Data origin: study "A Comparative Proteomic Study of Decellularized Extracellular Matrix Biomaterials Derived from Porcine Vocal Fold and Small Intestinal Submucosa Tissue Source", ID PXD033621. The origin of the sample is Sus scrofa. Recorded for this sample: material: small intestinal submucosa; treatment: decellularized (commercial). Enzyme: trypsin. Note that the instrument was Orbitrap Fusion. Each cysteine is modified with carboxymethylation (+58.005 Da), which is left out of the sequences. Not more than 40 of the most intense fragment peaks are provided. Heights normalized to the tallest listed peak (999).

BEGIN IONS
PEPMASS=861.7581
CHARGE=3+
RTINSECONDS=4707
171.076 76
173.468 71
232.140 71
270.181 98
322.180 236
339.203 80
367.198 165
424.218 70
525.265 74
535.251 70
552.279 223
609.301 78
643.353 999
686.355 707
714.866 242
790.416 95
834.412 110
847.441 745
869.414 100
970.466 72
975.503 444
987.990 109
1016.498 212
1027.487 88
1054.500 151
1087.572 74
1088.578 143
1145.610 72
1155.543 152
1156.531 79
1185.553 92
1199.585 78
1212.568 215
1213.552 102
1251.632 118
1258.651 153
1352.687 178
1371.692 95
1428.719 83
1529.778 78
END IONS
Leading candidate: GQP(+15.99)GPVGPQGYTGP(+15.99)P(+15.99)GLQGFP(+15.99)GLQGR
Confidence: 0.65
Could also be: none
Observed mass: 2582.252 Da
Peak annotations: 643.353 (y(6)), 847.441 (y(8)), 686.355 (y(13) 2+), 975.503 (y(9)), 714.866 (y(14) 2+), 322.180 (y(6) 2+), 552.279 (b(6)), 1212.568 (b(13)), 1016.498 (y(20) 2+), 367.198 (int P(+15.99)GPV), 1258.651 (y(12)), 1155.543 (b(12)), 1054.500 (b(11)), 1088.578 (y(10)), 834.412 (b(9)), 987.990 (y(19) 2+), 1371.692 (y(13)), 790.416 (y(7)), 1428.719 (y(14)), 609.301 (b(7)), 1199.585 (y(24) 2+), 1529.778 (y(15)), 171.076 (int P(+15.99)G), 525.265 (int P(+15.99)P(+15.99)GLQ), 1145.610 (y(11)), 232.140 (y(2)), 424.218 (y(8) 2+), 535.251 (b(6)-NH3)